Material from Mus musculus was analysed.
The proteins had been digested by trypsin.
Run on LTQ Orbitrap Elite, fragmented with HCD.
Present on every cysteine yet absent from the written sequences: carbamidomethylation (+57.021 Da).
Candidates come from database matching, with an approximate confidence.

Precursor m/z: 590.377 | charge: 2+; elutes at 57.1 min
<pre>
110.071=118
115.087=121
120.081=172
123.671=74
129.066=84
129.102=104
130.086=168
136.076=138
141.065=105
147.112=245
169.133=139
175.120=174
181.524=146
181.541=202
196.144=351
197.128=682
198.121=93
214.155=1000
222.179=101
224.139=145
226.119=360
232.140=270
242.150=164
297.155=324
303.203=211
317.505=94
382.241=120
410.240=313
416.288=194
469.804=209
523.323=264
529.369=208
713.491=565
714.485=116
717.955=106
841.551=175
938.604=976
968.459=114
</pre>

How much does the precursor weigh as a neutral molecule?
The calculation (m/z − 1.00728) × 2 returns 1178.739 Da.

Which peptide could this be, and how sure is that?
QLPQAIIIGVK (almost certain)

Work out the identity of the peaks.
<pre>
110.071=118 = ?
115.087=121 = ?
120.081=172 = ?
123.671=74 = ?
129.066=84 = ?
129.102=104 = y1-H2O
130.086=168 = y1-NH3
136.076=138 = ?
141.065=105 = ?
147.112=245 = y1
169.133=139 = ?
175.120=174 = ?
181.524=146 = ?
181.541=202 = ?
196.144=351 = ?
197.128=682 = ?
198.121=93 = ?
214.155=1000 = a2
222.179=101 = ?
224.139=145 = b2-H2O
226.119=360 = PQ internal
232.140=270 = ?
242.150=164 = b2
297.155=324 = PQA internal
303.203=211 = y3
317.505=94 = ?
382.241=120 = ?
410.240=313 = LPQA internal
416.288=194 = y4
469.804=209 = y9++
523.323=264 = PQAII internal
529.369=208 = y5
713.491=565 = y7
714.485=116 = ?
717.955=106 = ?
841.551=175 = y8
938.604=976 = y9
968.459=114 = ?
</pre>

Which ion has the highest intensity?
The peak at m/z 214.155 comes from a2, that is, the first 2 residues (QL), charge 1+, minus CO.

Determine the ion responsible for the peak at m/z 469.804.
The ion y9++ gives the peak at m/z 469.804; it corresponds to the last 9 residues (PQAIIIGVK), charge 2+.

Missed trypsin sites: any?
No missed sites.